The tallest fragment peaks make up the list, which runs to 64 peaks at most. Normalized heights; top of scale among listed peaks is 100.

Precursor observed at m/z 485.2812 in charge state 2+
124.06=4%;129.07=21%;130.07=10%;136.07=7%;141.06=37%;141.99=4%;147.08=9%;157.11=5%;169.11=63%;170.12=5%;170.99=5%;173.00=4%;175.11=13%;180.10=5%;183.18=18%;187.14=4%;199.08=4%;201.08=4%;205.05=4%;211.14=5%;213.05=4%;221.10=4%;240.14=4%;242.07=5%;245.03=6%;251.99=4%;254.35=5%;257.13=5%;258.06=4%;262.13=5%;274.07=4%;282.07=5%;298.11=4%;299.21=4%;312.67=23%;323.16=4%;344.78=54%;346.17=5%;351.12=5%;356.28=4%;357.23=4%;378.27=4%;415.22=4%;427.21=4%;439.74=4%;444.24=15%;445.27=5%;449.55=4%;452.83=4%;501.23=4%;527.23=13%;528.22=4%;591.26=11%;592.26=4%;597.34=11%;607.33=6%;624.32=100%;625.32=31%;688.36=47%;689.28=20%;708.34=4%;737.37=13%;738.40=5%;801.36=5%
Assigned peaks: y1 +R 175.11 | y2 +V 274.07 | y4 +AV 444.24 | y5 +M[Oxidation] 591.26 | y6 +P 688.36 | y6++ 344.78 | y7 +I 801.36 | b2 +AP 169.11 | b3 +I 282.07 | b6 +PM[Oxidation]A 597.34 | y1-H2O 157.11 | y2-NH3 257.13 | y3-NH3 356.28 | y4-NH3 427.21 | a2 141.06 | y4 13C 445.27 | y5 13C 592.26 | y6 13C 689.28
Candidate sequences:
  APIPM[Oxidation]AVVR, probability 99%
Molecular formula: C43H76N12O11S
Error: +0.1 ppm
Protein match: Adhesion G protein-coupled receptor L3 (Adgrl3, Q9Z173)
Stretches of unproven order: A1-P2

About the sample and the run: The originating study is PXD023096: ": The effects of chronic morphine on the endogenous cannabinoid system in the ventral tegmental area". Material from Rattus norvegicus was analysed. Sample details: strain: Sprague Dawley; material: ventral tegmental area tissue; extract: RIPA lysate, SDS-PAGE in-gel trypsin digest. For these measurements the instrument was Orbitrap Fusion Lumos. Low-resolution MS/MS; allow 0.5 m/z on fragment masses.